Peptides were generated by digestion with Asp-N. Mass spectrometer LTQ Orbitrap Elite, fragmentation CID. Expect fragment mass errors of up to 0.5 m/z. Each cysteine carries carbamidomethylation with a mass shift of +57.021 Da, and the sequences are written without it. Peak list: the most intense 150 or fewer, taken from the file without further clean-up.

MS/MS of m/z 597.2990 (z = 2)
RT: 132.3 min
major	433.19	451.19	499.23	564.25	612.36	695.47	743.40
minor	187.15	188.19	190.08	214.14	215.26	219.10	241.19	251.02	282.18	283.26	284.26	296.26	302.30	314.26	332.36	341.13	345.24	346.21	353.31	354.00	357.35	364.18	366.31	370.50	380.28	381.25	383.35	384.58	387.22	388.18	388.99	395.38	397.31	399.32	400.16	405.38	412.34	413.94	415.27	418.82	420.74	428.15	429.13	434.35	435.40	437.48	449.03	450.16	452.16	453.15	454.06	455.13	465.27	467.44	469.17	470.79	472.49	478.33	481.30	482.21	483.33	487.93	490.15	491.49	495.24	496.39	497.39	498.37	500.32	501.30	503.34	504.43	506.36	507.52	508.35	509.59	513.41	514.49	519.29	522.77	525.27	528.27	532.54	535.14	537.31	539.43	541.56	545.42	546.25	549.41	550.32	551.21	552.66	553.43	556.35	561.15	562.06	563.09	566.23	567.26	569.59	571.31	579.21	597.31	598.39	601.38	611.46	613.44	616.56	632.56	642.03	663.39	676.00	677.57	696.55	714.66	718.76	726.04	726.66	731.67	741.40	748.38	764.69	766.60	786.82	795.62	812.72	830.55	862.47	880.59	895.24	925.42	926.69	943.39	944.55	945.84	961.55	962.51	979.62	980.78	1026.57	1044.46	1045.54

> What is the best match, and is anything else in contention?
* DVVNAIMSLTM, 99%

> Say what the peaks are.
612.36	b6
433.19	y4-H2O
743.40	b7
499.23	b5
695.47	y6
451.19	y4
251.02	y2
1044.46	b10
943.39	b9
314.26	b3
925.42	b9-H2O
961.55	y9-H2O
187.15	a2
830.55	b8
215.26	b2
862.47	y8-H2O
364.18	y3
880.59	y8
482.21	b5-NH3
613.44	b6 iso1
481.30	b5-H2O
979.62	y9
500.32	b5 iso1
1026.57	b10-H2O
452.16	y4 iso1
483.33	b5-NH3 iso1
400.16	a4
296.26	b3-H2O
434.35	y4-H2O iso1
428.15	b4
696.55	y6 iso1
1045.54	b10 iso1
962.51	y9-H2O iso1
944.55	b9 iso1
980.78	y9 iso1

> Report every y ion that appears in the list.
y2, y3, y4, y6, y8 and y9.